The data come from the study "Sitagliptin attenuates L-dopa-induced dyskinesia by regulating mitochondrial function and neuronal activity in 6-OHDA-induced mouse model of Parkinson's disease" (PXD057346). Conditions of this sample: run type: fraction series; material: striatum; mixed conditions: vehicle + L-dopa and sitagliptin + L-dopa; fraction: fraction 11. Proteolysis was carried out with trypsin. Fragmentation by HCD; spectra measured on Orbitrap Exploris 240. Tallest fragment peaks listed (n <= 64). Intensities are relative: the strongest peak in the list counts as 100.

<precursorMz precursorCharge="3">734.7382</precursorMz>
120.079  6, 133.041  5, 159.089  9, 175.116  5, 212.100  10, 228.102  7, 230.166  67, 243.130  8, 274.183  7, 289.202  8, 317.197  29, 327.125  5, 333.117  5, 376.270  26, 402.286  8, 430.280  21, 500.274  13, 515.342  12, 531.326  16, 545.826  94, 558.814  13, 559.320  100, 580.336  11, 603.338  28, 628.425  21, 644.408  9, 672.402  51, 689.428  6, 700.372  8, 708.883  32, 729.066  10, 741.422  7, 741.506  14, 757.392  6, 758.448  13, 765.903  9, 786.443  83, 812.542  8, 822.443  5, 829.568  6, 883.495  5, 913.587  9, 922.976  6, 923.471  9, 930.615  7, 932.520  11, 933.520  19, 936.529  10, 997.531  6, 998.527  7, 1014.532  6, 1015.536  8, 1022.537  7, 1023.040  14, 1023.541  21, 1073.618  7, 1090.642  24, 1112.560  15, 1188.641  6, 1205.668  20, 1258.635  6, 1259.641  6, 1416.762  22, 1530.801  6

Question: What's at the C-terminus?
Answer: K = lysine.

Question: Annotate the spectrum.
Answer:
* 133.041 = C(cam) immonium
* 212.100 = internal NP
* 230.166 = tag ion
* 243.130 = internal LE
* 289.202 = a1
* 317.197 = b1
* 327.125 = internal PNN(+0.98)
* 333.117 = internal C(+57.02)TA
* 376.270 = y1
* 402.286 = a2
* 430.280 = b2
* 515.342 = y2-NH3
* 531.326 = a3
* 545.826 = y7^2
* 559.320 = b3
* 603.338 = y8^2
* 628.425 = y3-NH3
* 644.408 = a4
* 672.402 = b4
* 700.372 = y10-NH3^2
* 708.883 = y10^2
* 729.066 = p-NH3^3
* 741.506 = y4-NH3
* 757.392 = y11-NH3^2
* 758.448 = a5
* 765.903 = y11^2
* 786.443 = b5
* 812.542 = y5-NH3
* 822.443 = y12^2
* 829.568 = y5
* 883.495 = b6
* 913.587 = y6-NH3
* 930.615 = y6
* 997.531 = b7
* 998.527 = b7+i
* 1073.618 = y7-NH3
* 1090.642 = y7
* 1112.560 = b8
* 1188.641 = y8-NH3
* 1205.668 = y8
* 1416.762 = y10
* 1530.801 = y11

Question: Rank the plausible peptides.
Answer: (+229.16)-SLELNPNN(+0.98)C(+57.02)TALLRK(+229.16)
How sure: 0.99

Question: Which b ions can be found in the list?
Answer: b1, b2, b3, b4, b5, b6, b7 and b8.

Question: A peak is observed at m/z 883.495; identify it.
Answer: That's b6 at m/z 883.495, in other words the first 6 residues (SLELNP), charge 1+.